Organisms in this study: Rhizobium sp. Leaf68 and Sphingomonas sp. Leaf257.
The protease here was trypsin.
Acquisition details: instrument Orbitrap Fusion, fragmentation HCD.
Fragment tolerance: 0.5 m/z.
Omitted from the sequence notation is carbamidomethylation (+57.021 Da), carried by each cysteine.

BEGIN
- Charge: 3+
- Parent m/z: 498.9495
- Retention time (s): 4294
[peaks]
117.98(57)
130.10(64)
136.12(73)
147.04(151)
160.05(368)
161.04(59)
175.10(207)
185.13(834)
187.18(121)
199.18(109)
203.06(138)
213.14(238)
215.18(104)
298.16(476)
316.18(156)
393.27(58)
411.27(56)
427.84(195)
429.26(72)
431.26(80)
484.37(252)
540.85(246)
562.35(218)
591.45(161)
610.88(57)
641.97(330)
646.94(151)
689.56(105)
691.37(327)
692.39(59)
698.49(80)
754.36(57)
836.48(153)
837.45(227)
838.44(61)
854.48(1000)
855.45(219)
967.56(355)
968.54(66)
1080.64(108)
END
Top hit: VLTTLIYEMQKR [almost certain]
Modifications: none
Molecular formula: C67H115N17O19S
Neutral mass: 1493.827 Da
Order not fixed by the main ion series: Q10-K11
Fragment assignments: 175.10 y1; 431.26 y3; 562.35 y4; 691.37 y5; 854.48 y6; 427.84 y6 2+; 967.56 y7; 484.37 y7 2+; 1080.64 y8; 540.85 y8 2+; 591.45 y9 2+; 641.97 y10 2+; 698.49 y11 2+; 213.14 b2; 836.48 y6-H2O; 837.45 y6-NH3; 689.56 y11-H2O 2+; 185.13 a2; 136.12 imm. Y; 692.39 y5 isotope; 838.44 y6-NH3 isotope; 855.45 y6 isotope; 968.54 y7 isotope